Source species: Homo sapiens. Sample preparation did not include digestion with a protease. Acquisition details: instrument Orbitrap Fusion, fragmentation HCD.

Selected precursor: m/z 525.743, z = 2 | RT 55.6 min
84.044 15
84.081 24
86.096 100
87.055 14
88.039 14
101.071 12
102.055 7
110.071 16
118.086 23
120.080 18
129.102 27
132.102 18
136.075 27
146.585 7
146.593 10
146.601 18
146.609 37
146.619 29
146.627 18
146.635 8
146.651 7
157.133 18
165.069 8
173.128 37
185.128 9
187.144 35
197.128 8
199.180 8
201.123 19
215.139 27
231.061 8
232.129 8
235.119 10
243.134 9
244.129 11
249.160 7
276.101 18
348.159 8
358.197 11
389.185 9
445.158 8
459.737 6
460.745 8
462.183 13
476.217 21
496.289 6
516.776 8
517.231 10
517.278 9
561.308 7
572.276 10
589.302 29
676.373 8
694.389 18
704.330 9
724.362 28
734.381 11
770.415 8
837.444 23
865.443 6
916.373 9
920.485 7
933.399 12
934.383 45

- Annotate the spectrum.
  118.086 = y1, 232.129 = y2, 462.183 = y4, 201.123 = b2, 348.159 = b3, 476.217 = b4, 589.302 = b5, 704.330 = b6, 933.399 = b8, 445.158 = y4-NH3, 572.276 = b5-NH3, 916.373 = b8-NH3, 173.128 = a2, 561.308 = a5, 517.231 = p-NH3 2+, 389.185 = internal LM[Oxidation]Q, 84.044 = immonium Q-NH3, 86.096 = immonium L/I, 87.055 = immonium N, 88.039 = immonium D, 101.071 = immonium Q

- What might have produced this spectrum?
  #1 SLM[Oxidation]QIDDNV: confident

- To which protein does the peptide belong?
  Monoacylglycerol lipase ABHD2 (ABHD2, P08910), residues 299 to 307.

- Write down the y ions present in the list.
  y1, y2 and y4.

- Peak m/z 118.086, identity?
  m/z 118.086 is assigned as y1, that is, the last residue (V), charge 1+.